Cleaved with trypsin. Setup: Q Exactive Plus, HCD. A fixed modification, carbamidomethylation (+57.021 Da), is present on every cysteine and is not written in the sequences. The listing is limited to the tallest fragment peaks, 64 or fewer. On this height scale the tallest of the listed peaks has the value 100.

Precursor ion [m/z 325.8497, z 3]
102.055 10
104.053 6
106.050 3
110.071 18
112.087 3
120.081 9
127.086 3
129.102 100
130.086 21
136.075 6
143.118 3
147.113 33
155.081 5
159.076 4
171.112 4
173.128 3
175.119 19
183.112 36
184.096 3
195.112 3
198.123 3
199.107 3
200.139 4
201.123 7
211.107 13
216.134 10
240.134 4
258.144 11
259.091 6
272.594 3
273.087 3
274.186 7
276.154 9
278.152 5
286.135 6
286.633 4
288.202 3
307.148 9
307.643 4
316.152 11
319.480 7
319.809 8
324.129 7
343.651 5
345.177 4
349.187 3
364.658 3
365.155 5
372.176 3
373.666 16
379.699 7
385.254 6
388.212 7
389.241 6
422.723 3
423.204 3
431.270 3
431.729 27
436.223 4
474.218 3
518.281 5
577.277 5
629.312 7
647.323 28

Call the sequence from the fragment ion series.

The precursor, m/z 325.8497 with charge state 3+, has neutral mass 974.527 Da.

y series, reading in from the C-terminus, initial value water plus a proton (19.018):
y1 147.113: +128.095 = K
y2 276.154: +129.041 = E
y3 389.241: +113.087 = L/I
y4 518.281: +129.040 = E
y5 647.323: +129.042 = E
Between the last y ion and the whole peptide (MH+): 328.21 = residues not identified by this step

These singly charged ions give only part of the sequence: <gap 328.21>EELEK. Mass does not tell L from I, so L stands for either.

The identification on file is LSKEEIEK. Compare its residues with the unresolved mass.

328.21 Da is LSK, whose residues add up to 328.211.
The whole peptide comes to 974.528 Da, against 974.527 measured.

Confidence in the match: 0.99
Peaks accounted for: 102.06 (imm E), 129.10 (y1-18), 130.09 (y1-17), 147.11 (y1), 173.13 (a2), 183.11 (b2-18), 201.12 (b2), 258.14 (y2-18), 276.15 (y2), 345.18 (int. SKE), 372.18 (int. EEI), 379.70 (y6-17^2), 388.21 (y6^2), 389.24 (y3), 422.72 (y7-18^2), 431.73 (y7^2), 474.22 (int. SKEE), 518.28 (y4), 629.31 (y5-18), 647.32 (y5)